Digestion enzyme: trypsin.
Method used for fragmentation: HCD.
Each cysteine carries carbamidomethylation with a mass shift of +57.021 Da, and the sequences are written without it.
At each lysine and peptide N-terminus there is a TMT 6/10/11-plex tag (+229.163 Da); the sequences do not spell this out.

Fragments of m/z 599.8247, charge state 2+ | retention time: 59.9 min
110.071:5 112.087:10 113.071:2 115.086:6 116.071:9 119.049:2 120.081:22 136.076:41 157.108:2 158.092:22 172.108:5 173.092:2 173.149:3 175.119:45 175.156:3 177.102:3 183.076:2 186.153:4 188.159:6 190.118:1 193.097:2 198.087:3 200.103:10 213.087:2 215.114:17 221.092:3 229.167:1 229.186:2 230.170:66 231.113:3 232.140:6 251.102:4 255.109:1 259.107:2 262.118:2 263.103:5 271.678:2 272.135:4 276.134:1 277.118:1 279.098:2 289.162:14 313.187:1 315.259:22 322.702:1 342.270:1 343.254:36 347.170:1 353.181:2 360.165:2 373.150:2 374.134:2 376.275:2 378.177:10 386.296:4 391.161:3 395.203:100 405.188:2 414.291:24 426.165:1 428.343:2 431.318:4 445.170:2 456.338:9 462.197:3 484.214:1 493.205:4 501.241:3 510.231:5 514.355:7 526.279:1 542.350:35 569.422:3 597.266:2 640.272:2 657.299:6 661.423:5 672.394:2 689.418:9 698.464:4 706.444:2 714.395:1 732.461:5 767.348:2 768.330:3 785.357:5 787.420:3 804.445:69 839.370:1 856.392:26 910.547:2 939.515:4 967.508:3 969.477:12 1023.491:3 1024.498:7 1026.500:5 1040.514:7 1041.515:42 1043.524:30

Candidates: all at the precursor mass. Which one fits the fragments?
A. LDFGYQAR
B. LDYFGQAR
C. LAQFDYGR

Answer: C (LAQFDYGR). In terms of matched b and y ions, the counts are 3 for A, 3 for B and 13 for C.

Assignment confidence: secure
What each peak is:
112.087  immonium R-17
120.081  immonium F
136.076  immonium Y
157.108  y1-18
158.092  y1-17
172.108  AQ-28 internal
175.119  y1
193.097  YG-28 internal
200.103  AQ internal
215.114  y2-17
221.092  YG internal
230.170  whole tag
232.140  y2
251.102  DY-28 internal
263.103  FD internal
276.134  QF internal
279.098  DY internal
315.259  a1
343.254  b1
347.170  AQF internal
378.177  y3-17
386.296  a2
391.161  QFD internal
395.203  y3
414.291  b2
426.165  FDY internal
462.197  AQFD internal
493.205  y4-17
510.231  y4
514.355  a3
542.350  b3
640.272  y5-17
657.299  y5
661.423  a4
672.394  b4-17
689.418  b4
767.348  y6-18
768.330  y6-17
785.357  y6
787.420  b5-17
804.445  b5
839.370  y7-17
856.392  y7
939.515  a6
967.508  b6